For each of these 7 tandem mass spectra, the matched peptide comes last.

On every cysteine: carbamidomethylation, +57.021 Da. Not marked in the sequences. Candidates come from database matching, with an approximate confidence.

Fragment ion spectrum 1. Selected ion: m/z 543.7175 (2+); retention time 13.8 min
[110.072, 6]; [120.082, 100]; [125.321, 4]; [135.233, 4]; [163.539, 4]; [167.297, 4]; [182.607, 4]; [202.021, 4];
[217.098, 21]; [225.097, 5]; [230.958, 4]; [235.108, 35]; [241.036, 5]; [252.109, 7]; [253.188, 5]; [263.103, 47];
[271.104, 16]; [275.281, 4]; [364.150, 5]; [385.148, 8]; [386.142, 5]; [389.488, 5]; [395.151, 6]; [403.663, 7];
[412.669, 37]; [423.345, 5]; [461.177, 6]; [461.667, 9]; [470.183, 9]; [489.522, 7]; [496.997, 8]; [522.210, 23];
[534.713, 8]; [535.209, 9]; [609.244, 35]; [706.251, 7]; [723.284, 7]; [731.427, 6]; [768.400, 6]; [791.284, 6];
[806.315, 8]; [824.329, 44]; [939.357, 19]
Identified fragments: y2 (271.104), y3 (385.148), y4 (522.210), y5 (609.244), y6 (723.284), y7 (824.329), y7²⁺ (412.669), y8 (939.357), y8²⁺ (470.183), b2 (263.103), b3 (364.150), y6-NH3 (706.251), y7-H2O (806.315), y7-H2O²⁺ (403.663), y8-H2O²⁺ (461.177), y8-NH3²⁺ (461.667), a2 (235.108), parent-H2O²⁺ (534.713), parent-NH3²⁺ (535.209), int SH (225.097), int HN (252.109), H immonium (110.072), F immonium (120.082)
Possible peptides:
1. FDTNSHNHD | 0.99

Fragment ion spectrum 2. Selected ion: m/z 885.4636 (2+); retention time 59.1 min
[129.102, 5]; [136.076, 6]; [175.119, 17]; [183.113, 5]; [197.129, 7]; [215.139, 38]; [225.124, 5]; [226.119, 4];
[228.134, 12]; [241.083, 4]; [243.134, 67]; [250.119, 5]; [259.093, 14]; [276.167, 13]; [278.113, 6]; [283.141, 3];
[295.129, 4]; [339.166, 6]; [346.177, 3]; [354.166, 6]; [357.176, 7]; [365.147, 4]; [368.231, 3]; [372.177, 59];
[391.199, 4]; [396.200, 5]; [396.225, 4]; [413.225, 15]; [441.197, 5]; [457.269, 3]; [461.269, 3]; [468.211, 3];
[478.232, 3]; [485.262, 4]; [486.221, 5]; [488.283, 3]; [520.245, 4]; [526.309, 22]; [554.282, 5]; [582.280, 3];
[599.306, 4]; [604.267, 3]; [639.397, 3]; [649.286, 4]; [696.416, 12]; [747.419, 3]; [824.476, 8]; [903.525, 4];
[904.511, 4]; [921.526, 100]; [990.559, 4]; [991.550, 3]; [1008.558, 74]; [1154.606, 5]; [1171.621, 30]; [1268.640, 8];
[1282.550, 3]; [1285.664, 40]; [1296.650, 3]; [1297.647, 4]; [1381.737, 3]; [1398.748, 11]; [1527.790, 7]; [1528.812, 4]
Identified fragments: y1 (175.119), y2 (276.167), y3 (413.225), y4 (526.309), y5 (639.397), y6 (696.416), y7 (824.476), y8 (921.526), y8²⁺ (461.269), y9 (1008.558), y10 (1171.621), y11 (1285.664), y12 (1398.748), y13 (1527.790), b2 (243.134), b3 (372.177), b4 (485.262), b5 (599.306), y3-NH3 (396.200), y8-H2O (903.525), y11-NH3 (1268.640), b2-H2O (225.124), b3-H2O (354.166), b5-NH3 (582.280), a2 (215.139), a4 (457.269), int PQ (226.119), int LN (228.134), int EE-H2O (241.083), int NY-CO (250.119), int EE (259.093), int NY (278.113), int PQG (283.141), int ELN-H2O (339.166), int ELN (357.176), int NYS (365.147), int LNY (391.199), int PQGI (396.225), int LNYS (478.232), int EELN (486.221), Y immonium (136.076)
Possible peptides:
1. IEELNYSPQGILHTR | 0.99

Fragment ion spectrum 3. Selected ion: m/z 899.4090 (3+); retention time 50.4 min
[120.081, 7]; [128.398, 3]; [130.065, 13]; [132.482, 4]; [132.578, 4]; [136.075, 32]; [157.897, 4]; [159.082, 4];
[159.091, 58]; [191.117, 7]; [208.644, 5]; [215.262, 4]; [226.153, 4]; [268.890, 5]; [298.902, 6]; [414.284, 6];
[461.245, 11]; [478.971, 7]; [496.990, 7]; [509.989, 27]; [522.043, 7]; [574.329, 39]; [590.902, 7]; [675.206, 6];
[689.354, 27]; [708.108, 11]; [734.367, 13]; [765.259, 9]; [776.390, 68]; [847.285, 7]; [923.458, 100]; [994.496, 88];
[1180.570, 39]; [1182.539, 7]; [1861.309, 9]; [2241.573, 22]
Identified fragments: y4 (461.245), y5 (574.329), y6 (689.354), y7 (776.390), y8 (923.458), y9 (994.496), y10 (1180.570), b7 (734.367), F immonium (120.081), Y immonium (136.075), W immonium (159.091)
Possible peptides:
1. ATGDYLLSSSDDQYWAFSDIQTGR | 0.90

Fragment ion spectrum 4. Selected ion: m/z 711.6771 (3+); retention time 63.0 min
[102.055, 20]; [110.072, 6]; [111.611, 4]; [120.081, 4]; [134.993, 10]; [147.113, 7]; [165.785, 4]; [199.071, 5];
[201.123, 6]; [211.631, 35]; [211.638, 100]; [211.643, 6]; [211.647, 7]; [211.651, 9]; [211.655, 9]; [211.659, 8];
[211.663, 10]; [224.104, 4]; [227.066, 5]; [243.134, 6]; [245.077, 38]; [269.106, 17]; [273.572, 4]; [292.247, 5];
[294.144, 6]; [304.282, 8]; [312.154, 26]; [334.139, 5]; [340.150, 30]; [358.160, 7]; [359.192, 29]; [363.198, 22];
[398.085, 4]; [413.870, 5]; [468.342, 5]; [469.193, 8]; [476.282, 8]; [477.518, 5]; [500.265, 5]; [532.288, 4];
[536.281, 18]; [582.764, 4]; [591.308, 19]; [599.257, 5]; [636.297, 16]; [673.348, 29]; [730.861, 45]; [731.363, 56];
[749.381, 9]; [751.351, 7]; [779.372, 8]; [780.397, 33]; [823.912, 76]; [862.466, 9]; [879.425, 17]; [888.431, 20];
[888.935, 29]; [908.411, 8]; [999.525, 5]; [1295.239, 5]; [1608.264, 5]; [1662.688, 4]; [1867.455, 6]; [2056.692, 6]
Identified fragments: y1 (147.113), y3 (359.192), y5 (636.297), y6 (749.381), y7 (862.466), y8 (999.525), y8²⁺ (500.265), y11²⁺ (673.348), y12²⁺ (730.861), y13²⁺ (780.397), y14²⁺ (823.912), y15²⁺ (888.431), b2 (245.077), b3 (358.160), y15-H2O²⁺ (879.425), b2-H2O (227.066), b3-H2O (340.150), b4-H2O (469.193), a1 (102.055), int LE (243.134), int DAF (334.139), H immonium (110.072), F immonium (120.081), y12²⁺ iso1 (731.363), y15²⁺ iso1 (888.935)
Possible peptides:
1. EDLESVDAFQHLIYNPDK | 0.99

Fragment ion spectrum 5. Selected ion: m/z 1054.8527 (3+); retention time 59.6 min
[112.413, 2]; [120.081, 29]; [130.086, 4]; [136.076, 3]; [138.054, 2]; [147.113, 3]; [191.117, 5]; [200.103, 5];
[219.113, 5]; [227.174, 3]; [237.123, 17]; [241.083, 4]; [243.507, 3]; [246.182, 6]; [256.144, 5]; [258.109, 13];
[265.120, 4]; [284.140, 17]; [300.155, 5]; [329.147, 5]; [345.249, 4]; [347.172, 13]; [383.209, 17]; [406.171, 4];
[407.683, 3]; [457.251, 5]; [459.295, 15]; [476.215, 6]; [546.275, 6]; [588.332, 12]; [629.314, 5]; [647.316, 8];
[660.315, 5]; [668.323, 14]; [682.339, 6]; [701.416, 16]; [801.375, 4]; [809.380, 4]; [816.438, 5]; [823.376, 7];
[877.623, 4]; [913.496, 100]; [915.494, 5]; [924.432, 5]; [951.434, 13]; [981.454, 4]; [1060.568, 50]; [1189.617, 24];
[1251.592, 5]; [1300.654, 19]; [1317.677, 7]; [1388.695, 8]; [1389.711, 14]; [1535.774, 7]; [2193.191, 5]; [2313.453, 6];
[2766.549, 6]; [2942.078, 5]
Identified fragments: y1 (147.113), y2 (246.182), y3 (345.249), y4 (459.295), y5 (588.332), y6 (701.416), y7 (816.438), y8 (913.496), y8²⁺ (457.251), y9 (1060.568), y10 (1189.617), y11 (1317.677), y12 (1388.695), y13 (1535.774), b2 (265.120), b5 (647.316), b7 (924.432), y1-NH3 (130.086), y11-NH3 (1300.654), b5-H2O (629.314), a2 (237.123), int FA-CO (191.117), int AQ (200.103), int FA (219.113), int PW-CO (256.144), int QE (258.109), int PW (284.140), int LEG (300.155), int AQE (329.147), int FAQ (347.172), int PWV (383.209), int NYQ (406.171), int FAQE (476.215), int YPWV (546.275), int PWVYN (660.315), int PDLENV (668.323), int PWVYNY (823.376), F immonium (120.081), Y immonium (136.076)
Possible peptides:
1. TYPWVYNYQLEGIFAQEFPDLENVVK | 0.99

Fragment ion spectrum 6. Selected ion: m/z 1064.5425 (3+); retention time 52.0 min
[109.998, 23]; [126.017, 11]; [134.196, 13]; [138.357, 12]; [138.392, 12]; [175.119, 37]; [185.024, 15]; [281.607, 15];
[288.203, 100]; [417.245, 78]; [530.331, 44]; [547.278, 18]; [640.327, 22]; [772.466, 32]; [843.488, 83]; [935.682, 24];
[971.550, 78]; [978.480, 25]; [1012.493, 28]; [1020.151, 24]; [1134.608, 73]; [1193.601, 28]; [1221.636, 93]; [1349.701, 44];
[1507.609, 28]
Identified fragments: y1 (175.119), y2 (288.203), y3 (417.245), y4 (530.331), y6 (772.466), y7 (843.488), y8 (971.550), y9 (1134.608), y10 (1221.636), y11 (1349.701), b10-H2O (1193.601)
Possible peptides:
1. [Acetyl]-QTEELNKQVVSSSEQLQSYQAEIIELR | 0.85

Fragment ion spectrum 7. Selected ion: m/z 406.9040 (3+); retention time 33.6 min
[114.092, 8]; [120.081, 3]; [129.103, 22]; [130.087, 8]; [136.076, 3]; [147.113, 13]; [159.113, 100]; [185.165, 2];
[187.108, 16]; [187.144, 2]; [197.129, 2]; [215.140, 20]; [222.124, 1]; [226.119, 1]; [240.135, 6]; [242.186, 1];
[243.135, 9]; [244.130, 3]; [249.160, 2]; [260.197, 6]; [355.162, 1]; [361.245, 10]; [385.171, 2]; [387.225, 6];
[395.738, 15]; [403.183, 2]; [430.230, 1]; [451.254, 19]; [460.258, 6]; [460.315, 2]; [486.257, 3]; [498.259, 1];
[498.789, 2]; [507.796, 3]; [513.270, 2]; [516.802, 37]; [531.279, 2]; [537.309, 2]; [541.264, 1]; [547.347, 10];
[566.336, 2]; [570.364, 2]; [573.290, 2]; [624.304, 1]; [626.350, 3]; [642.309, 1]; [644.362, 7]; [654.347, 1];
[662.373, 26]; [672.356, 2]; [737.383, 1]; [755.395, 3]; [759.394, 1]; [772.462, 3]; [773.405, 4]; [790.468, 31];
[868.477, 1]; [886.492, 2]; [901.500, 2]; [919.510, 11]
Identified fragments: y1 (147.113), y2 (260.197), y3 (361.245), y4 (460.315), y5 (547.347), y6 (662.373), y7 (790.468), y7²⁺ (395.738), y8 (919.510), y8²⁺ (460.258), y9²⁺ (516.802), y10²⁺ (566.336), b2 (187.108), b6 (672.356), b7 (759.394), y1-H2O (129.103), y1-NH3 (130.087), y2-H2O (242.186), y6-H2O (644.362), y7-H2O (772.462), y7-NH3²⁺ (387.225), y8-H2O (901.500), y8-H2O²⁺ (451.254), y9-H2O²⁺ (507.796), b6-H2O (654.347), a2 (159.113), int TL-CO (187.144), int TL-H2O (197.129), int TL (215.140), int LE (243.135), int KD (244.130), int DSVT (403.183), int KDSV (430.230), int LEKD (486.257)
Possible peptides:
1. SVLEKDSVTLK | 0.99

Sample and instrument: Taxon: Homo sapiens. Acquired with HCD fragmentation.